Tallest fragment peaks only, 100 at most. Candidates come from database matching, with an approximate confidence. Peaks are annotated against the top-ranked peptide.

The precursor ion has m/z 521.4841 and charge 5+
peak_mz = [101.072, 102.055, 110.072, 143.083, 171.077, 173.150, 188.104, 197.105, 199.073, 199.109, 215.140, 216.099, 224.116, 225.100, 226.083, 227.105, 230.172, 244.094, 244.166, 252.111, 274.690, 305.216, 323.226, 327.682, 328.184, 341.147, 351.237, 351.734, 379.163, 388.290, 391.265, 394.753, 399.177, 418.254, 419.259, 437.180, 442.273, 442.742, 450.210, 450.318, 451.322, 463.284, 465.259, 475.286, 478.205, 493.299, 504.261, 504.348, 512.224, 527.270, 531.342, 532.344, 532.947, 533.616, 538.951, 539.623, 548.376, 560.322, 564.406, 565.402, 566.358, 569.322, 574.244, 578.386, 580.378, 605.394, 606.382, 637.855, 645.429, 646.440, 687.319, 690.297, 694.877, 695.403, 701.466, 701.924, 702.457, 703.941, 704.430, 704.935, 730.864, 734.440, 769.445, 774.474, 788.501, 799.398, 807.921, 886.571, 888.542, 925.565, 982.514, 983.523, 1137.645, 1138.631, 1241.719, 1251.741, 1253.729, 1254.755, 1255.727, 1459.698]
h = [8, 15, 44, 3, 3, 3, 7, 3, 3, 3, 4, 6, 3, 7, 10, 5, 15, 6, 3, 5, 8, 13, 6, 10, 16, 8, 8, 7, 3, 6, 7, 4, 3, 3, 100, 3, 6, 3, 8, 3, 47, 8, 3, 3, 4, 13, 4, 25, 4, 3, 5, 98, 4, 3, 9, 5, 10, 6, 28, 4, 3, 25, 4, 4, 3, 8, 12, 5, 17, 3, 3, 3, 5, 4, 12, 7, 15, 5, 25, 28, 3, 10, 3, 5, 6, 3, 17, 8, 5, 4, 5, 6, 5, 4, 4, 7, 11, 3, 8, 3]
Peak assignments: 451.32 y1 | 564.41 y2 | 701.47 y3 | 351.24 y3²⁺ | 788.50 y4 | 394.75 y4²⁺ | 925.57 y5 | 463.28 y5²⁺ | 1137.65 y7 | 569.32 y7²⁺ | 637.86 y8²⁺ | 694.88 y9²⁺ | 807.92 y11²⁺ | 538.95 y11³⁺ | 419.26 b1 | 532.34 b2 | 645.43 b3 | 774.47 b4 | 560.32 y7-H2O²⁺ | 391.27 a1 | 504.35 a2 | 188.10 NT-CO internal | 197.11 HS-CO internal | 199.11 TP internal | 216.10 NT internal | 224.12 NH-CO internal | 225.10 HS internal | 226.08 EN-H2O internal | 227.11 PE internal | 244.09 EN internal | 252.11 NH internal | 341.15 PEN internal | 437.18 PDHS internal | 478.21 PENH internal | 574.24 PDHSH internal | 102.06 imm(E) | 110.07 imm(H) | 305.22 tag ion
ID: [TMTpro]-NILENTPENHPDHSHLK[TMTpro]
How sure: 0.99
PTMs: a TMTpro tag on the N-terminus and a TMTpro tag on K17; Mass error: +3.5 ppm; Intensity explained: 60%; Backbone bonds with an ion: 13 of 16; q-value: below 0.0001; Precursor neutral mass: 2602.384 Da

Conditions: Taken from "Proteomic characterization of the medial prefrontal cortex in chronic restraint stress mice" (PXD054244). The sample originates from Mus musculus. Recorded for this sample: material: medial prefrontal cortex. Proteolysis: trypsin. For these measurements the instrument was Orbitrap Fusion Lumos.